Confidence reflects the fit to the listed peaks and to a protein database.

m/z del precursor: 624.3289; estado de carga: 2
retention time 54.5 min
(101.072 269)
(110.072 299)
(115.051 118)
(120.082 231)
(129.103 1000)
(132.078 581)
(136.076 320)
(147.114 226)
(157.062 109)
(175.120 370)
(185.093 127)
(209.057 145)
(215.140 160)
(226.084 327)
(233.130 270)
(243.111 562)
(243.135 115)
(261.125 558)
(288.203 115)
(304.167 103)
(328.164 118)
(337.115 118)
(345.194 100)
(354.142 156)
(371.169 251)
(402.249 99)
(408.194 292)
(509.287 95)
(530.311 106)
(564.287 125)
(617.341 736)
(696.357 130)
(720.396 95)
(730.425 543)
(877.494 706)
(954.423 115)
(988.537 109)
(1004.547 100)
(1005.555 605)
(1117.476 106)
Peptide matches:
#1 NQQFISQNLR - 99%
Elemental formula: C53H86N18O17; Precursor mass error: +1.1 ppm; Intensity explained: 48%; Backbone bonds with an ion: 8 of 9; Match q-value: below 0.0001; Species: Candida albicans; Stretches of unproven order: N1-Q2
Ions assigned:
617.341 → y5
877.494 → y7
1005.555 → y8
243.111 → b2
730.425 → y6
175.120 → y1
226.084 → b2-NH3
101.072 → Imm-Q
371.169 → b3
120.082 → Imm-F
354.142 → b3-NH3
288.203 → y2
988.537 → y8-NH3
530.311 → y4
402.249 → y3

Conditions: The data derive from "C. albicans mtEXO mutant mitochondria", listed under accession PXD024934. Sample species: Candida albicans. The study examines how loss of the main mitochondrial RNA-degrading complex (mtEXO) changes the mitochondrial proteome of Candida albicans. Proteins from mitochondria isolated from mutant and control strains were compared by LC-MS/MS. The sample: material: isolated mitochondria; extract: FASP trypsin digest. Enzymatic digestion was performed using trypsin. Data were collected with HCD fragmentation on LTQ Orbitrap Elite.